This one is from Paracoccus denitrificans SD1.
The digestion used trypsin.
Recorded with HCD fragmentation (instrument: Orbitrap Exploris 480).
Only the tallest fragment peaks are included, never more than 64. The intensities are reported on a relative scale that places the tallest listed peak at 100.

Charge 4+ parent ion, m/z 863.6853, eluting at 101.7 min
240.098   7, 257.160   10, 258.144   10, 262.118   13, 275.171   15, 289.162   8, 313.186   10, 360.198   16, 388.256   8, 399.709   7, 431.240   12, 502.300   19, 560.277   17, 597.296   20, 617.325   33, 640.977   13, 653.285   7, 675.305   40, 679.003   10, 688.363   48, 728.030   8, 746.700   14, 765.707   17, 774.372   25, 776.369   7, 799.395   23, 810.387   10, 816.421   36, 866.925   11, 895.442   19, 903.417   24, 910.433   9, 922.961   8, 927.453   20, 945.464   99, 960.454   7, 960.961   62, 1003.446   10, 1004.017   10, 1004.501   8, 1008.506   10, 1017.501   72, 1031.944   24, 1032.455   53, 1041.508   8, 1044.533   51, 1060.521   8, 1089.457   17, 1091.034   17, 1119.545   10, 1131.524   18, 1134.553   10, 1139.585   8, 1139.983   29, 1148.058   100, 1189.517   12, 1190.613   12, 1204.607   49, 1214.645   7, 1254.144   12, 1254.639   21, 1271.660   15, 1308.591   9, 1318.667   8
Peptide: VDKHHHEVATAQHELGMIFGGLVEQADNIQK [very high]
PTMs: none
Elemental formula: C150H235N45O47S
Theoretical neutral mass: 3450.7103 Da
Matched intensity: 63%
Bond coverage: 15 of 30
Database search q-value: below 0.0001
Protein match: Glutamine synthetase (Pden_4462, A1BAI2)
Protein positions: 207-237
Measured neutral mass: 3450.712 Da
Residues whose order the peaks leave open: V1-E14, A26-D27, Q30-K31
Peaks accounted for: 257.160 = y2-H2O | 258.144 = y2-NH3 | 262.118 = internal FGG | 275.171 = y2 | 388.256 = y3 | 399.709 = y7-H2O(2+) | 502.300 = y4 | 597.296 = b16(3+) | 640.977 = b17(3+) | 688.363 = y6 | 746.700 = b20(3+) | 765.707 = b21(3+) | 799.395 = y7-NH3 | 810.387 = b14(2+) | 816.421 = y7 | 866.925 = b15(2+) | 895.442 = b16(2+) | 927.453 = y8-H2O | 945.464 = y8 | 960.961 = b17(2+) | 1008.506 = b18-H2O(2+) | 1017.501 = b18(2+) | 1044.533 = y9 | 1091.034 = b19(2+) | 1119.545 = b20(2+) | 1148.058 = b21(2+) | 1204.607 = b22(2+) | 1214.645 = y11 | 1254.144 = b23(2+) | 1254.639 = y12-NH3 | 1271.660 = y12 | 1318.667 = b24(2+)